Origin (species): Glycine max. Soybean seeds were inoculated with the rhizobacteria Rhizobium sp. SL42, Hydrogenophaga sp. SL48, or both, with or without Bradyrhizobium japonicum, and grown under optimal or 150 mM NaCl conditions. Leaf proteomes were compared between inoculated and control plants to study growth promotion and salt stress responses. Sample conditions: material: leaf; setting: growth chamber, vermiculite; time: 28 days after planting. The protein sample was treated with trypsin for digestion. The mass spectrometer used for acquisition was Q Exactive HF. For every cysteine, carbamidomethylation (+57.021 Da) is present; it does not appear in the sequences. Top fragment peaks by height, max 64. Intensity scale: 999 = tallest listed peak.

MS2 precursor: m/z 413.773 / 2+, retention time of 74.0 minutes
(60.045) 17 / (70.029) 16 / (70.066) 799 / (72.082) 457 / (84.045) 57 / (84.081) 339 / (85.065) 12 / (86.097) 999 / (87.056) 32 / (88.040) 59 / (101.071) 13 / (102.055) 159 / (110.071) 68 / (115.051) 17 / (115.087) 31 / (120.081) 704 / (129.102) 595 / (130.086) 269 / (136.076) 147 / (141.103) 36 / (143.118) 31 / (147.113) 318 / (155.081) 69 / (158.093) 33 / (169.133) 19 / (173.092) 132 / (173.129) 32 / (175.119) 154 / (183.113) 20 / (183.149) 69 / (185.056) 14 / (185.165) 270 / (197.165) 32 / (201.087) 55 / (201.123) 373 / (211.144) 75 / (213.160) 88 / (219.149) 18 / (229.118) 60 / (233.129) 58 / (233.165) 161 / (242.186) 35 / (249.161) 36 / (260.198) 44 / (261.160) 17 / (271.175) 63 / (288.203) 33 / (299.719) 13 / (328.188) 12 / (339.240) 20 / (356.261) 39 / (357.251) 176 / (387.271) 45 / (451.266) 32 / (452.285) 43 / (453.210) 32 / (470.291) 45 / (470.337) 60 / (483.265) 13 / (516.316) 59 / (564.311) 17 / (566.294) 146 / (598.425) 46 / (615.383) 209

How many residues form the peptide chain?
It contains 7 residues.

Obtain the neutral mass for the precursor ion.
825.531 Da, from (m/z − 1.00728) × 2.

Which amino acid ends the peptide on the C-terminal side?
Lysine (K)

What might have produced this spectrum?
DLKLPLK, probability 0.99

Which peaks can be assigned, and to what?
70.066 imm. P, 84.081 imm. K-NH3, 86.097 imm. L/I, 88.040 a1, 129.102 y1-H2O, 130.086 y1-NH3, 147.113 y1, 183.149 LP-CO internal, 201.123 a2, 211.144 LP internal, 229.118 b2, 242.186 y2-H2O, 260.198 y2, 299.719 y5^2+, 339.240 y3-H2O, 356.261 y6^2+, 357.251 y3, 452.285 b4-H2O, 470.291 b4, 470.337 y4, 598.425 y5

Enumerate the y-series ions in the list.
y1, y2, y3, y4, y5 and y6.

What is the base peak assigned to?
m/z 86.097, ion imm. L/I, the immonium ion of leucine or isoleucine.

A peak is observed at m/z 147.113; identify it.
The peak at m/z 147.113 is assigned to y1, which represents the last residue (K), charge 1+.

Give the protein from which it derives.
16 kDa subunit of oxygen evolving system of photosystem II (LOC100499794, C6SWP9), residues 112 to 118.